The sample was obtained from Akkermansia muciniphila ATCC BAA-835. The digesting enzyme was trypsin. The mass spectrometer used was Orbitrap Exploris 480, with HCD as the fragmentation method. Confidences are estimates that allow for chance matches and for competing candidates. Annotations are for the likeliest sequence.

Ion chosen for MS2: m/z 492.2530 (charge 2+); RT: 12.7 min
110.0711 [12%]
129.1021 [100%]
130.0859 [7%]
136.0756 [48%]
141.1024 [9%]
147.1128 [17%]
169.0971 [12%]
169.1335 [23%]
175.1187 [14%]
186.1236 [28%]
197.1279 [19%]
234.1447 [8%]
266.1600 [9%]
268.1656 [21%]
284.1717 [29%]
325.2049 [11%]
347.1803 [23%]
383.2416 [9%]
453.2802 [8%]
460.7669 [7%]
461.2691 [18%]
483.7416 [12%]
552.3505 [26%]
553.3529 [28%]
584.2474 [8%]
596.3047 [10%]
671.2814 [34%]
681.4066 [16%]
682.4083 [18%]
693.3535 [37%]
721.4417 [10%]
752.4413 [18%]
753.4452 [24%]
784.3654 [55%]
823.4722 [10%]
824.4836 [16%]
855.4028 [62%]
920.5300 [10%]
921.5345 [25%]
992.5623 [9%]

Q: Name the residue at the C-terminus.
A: Arginine [R].

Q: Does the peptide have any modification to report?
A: The answer is no.

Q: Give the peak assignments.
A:
136.0756 → imm Y
175.1187 → y1
483.7416 → p-NH3^2
584.2474 → y4
671.2814 → y5
784.3654 → y6
855.4028 → y7

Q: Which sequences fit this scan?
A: KALSYMDR 0.99
Likely interfering peptide: VGKPVAPAAGQLVHK [z=3] - y1 147.1128, y2 284.1717, y3 383.2416, b6 552.3505, y6 681.4066, y7 752.4413, y8 823.4722, y9 920.5300